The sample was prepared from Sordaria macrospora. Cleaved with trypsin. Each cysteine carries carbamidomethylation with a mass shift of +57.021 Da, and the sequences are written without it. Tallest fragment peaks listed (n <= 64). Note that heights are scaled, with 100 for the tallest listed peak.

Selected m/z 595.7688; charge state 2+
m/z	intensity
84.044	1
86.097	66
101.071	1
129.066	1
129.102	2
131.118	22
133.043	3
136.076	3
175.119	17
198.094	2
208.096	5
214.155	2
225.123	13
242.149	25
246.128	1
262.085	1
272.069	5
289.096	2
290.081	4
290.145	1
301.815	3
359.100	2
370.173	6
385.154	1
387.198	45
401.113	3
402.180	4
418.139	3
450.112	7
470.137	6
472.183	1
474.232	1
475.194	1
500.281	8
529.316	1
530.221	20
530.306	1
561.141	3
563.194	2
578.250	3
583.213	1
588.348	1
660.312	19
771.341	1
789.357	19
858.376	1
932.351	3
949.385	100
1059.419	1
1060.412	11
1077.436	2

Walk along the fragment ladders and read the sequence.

Charge 2+ and m/z 595.7688 put the neutral mass of the precursor at 1189.523 Da.

Take water plus a proton (19.018) as the start and read the y series from the C-terminus:
y1 175.119: +156.101 = R
y2 290.145: +115.026 = D
y3 387.198: +97.053 = P
y4 500.281: +113.083 = L/I
y5 660.312: +160.031 = C(+57.02)
y6 789.357: +129.045 = E
y7 949.385: +160.028 = C(+57.02)
y8 1077.436: +128.051 = Q
Remaining mass between the last y ion and MH+: 113.09 = L/I

b ladder (N-terminus first), start = proton (1.007):
b2 242.149: +241.142 = a gap consistent with L/I + Q
b3 402.180: +160.031 = C(+57.02)

The matched peptide is IQCECIPDR, calculated mass 1189.522 Da. The mass differences alone cannot distinguish L from I.

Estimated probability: 0.99
Ion assignments: 84.044 imm(E-H2O), 86.097 imm(L/I), 101.071 imm(Q), 133.043 imm(C(cam)), 175.119 y1, 214.155 a2, 225.123 b2-NH3, 242.149 b2, 262.085 internal CE-CO, 272.069 internal CE-H2O, 289.096 internal QC, 290.081 internal CE, 290.145 y2, 370.173 y3-NH3, 385.154 b3-NH3, 387.198 y3, 402.180 b3, 418.139 internal QCE, 450.112 internal CEC, 475.194 y7(2+), 500.281 y4, 530.221 y8-H2O(2+), 563.194 internal CECI, 660.312 y5, 771.341 y6-H2O, 789.357 y6, 932.351 y7-NH3, 949.385 y7, 1060.412 y8-NH3, 1077.436 y8